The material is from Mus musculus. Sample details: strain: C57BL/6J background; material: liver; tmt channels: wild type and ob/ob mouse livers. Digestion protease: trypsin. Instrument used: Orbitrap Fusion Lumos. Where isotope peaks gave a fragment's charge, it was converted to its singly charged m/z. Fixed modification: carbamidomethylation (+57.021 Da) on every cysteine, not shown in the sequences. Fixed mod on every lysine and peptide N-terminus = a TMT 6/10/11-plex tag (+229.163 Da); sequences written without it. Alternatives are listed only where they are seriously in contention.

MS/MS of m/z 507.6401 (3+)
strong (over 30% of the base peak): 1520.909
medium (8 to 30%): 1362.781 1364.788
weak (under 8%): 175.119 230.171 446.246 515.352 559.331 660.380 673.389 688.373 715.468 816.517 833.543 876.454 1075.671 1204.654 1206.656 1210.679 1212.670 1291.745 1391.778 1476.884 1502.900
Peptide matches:
1. SQ[Deamidated]LETSLKR, very high
Modifications: deamidation on Q2; Molecular formula: C60[13C]8H119N15[15N]2O21; Error: +0.6 ppm; Explained intensity: 68%; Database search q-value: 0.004; From protein: Aflatoxin B1 aldehyde reductase member 2 (Akr7a2, Q8CG76); Order not fixed by the main ion series: S1-Q2, T5-S6, L7-K8
Fragment ions:
- y1, 175.119
- intact tag, 230.171
- b2, 446.246
- y2-NH3, 515.352
- b3, 559.331
- a4, 660.380
- b4, 688.373
- y4-NH3, 715.468
- y5-NH3, 816.517
- y5, 833.543
- b6, 876.454
- y7, 1075.671
- p, 1520.909